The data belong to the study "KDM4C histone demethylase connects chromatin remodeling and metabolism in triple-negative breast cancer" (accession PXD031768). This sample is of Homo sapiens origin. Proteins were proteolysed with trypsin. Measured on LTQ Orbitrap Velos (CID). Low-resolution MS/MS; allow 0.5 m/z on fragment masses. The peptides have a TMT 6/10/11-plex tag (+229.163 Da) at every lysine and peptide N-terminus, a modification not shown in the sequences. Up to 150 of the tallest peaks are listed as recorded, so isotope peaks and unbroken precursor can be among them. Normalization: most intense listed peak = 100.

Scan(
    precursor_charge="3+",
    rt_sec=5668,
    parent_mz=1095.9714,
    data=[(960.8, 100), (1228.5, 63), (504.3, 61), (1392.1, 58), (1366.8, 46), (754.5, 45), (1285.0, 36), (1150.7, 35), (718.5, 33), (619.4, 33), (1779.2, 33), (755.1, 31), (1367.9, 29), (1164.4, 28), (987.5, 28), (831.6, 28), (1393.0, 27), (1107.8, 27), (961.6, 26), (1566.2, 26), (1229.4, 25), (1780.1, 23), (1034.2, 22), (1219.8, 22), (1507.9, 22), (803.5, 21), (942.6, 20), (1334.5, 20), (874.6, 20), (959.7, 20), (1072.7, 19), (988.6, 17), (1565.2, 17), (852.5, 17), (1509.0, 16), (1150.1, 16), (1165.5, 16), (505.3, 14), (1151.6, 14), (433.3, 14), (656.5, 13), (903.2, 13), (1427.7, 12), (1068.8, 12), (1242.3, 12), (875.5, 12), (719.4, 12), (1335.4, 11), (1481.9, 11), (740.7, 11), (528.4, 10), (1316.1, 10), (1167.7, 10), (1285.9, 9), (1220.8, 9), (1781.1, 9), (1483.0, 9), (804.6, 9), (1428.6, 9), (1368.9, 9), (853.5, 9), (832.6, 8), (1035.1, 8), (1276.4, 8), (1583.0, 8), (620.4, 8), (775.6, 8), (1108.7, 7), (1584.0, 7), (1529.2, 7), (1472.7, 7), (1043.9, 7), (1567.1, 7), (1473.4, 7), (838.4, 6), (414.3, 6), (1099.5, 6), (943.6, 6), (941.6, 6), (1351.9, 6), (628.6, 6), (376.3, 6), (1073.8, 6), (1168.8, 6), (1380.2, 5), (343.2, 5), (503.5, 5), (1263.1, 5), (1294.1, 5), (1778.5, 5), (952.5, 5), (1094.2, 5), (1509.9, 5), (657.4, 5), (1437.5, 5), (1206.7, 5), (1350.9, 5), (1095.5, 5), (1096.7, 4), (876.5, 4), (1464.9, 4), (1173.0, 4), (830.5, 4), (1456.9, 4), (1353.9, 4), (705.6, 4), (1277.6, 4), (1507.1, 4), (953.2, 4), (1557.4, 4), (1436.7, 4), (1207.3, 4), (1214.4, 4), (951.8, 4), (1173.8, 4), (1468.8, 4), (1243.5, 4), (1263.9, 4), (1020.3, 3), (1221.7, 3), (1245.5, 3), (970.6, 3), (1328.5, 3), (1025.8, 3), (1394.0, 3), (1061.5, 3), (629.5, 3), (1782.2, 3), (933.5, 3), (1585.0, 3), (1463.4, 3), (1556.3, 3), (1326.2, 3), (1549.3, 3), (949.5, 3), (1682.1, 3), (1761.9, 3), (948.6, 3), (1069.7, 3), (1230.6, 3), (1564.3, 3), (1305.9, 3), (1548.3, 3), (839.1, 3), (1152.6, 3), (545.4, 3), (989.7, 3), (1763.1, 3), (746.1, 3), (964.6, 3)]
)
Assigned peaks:
376.3	y1
433.3	y2
504.3	y3
619.4	y4
718.5	y5
831.6	y6
1072.7	y8
1219.8	y9
1366.8	y10
1481.9	y11
1583.0	y12
1682.1	y13
1779.2	y14
1068.8	y15++
1150.1	y16++
1206.7	y17++
1242.3	y18++
1316.1	y19++
343.2	b1
414.3	b2
528.4	b3
656.5	b4
803.5	b5
874.6	b6
987.5	b7
1150.7	b8
1507.9	b9
754.5	b9++
852.5	b11++
903.2	b12++
960.8	b13++
1034.2	b14++
1107.8	b15++
1164.4	b16++
1228.5	b17++
1285.0	b18++
1334.5	b19++
1392.1	b20++
942.6	y7-NH3
959.7	y7 or a7
1427.7	b21++ or y21-H2O++
505.3	y3 13C
620.4	y4 13C
657.4	b4 13C
719.4	y5 13C
804.6	b5 13C
832.6	y6 13C
875.5	b6 13C
943.6	y7-NH3 13C
988.6	b7 13C
1073.8	y8 13C
1151.6	b8 13C
1220.8	y9 13C
1367.9	y10 13C
1483.0	y11 13C
1509.0	b9 13C
1584.0	y12 13C
1780.1	y14 13C
Interpretation: LANQFAIYKPVTDFFLQLVDAGK
P(correct): 0.99
Modifications: only the fixed ones
Theoretical neutral mass: 3284.8782 Da
Mass error: +4.3 ppm
Backbone bonds with an ion: 22 of 22
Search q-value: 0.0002
Organism: Homo sapiens
Precursor neutral mass: 3284.892 Da